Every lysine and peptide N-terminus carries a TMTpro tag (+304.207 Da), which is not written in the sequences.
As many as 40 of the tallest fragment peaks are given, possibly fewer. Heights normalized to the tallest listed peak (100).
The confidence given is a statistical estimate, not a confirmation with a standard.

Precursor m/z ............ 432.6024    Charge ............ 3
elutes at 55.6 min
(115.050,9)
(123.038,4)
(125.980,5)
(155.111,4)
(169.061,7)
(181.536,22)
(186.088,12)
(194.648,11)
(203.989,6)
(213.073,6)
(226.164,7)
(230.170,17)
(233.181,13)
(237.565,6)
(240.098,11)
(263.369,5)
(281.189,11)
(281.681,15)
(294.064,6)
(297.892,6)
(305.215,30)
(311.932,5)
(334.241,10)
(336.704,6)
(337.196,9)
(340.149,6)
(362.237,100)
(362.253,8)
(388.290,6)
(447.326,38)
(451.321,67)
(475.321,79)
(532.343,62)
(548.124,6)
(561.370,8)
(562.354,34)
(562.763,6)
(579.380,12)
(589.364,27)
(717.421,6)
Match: GLGGQQK (confidence 99%)
Calculated mass: 1294.7854 Da
Explained intensity: 73%
Cleavages seen: 6 of 6
From protein: Sodium-driven chloride bicarbonate exchanger (Slc4a10, Q5DTL9)
Protein positions: 287-293
Protein's organism: Mus musculus
Order not fixed by the main ion series: none
Matched peaks:
451.321	y1
226.164	y1^2+
579.380	y2
362.237	b1
475.321	b2
532.343	b3
589.364	b4
717.421	b5
561.370	y2-H2O
562.354	y2-NH3
281.681	y2-NH3^2+
334.241	a1
447.326	a2
115.050	internal GG
186.088	internal GQ
305.215	intact tag

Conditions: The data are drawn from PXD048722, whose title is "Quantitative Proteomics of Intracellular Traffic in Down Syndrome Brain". The sample was sourced from Mus musculus. The sample: strain: Ts65Dn x B6C3F1 offspring; material: cerebral cortex synaptic fraction; extract: Triton-insoluble synaptic fraction. Proteolysis was carried out with trypsin. The experiment used Orbitrap Fusion as its mass spectrometer.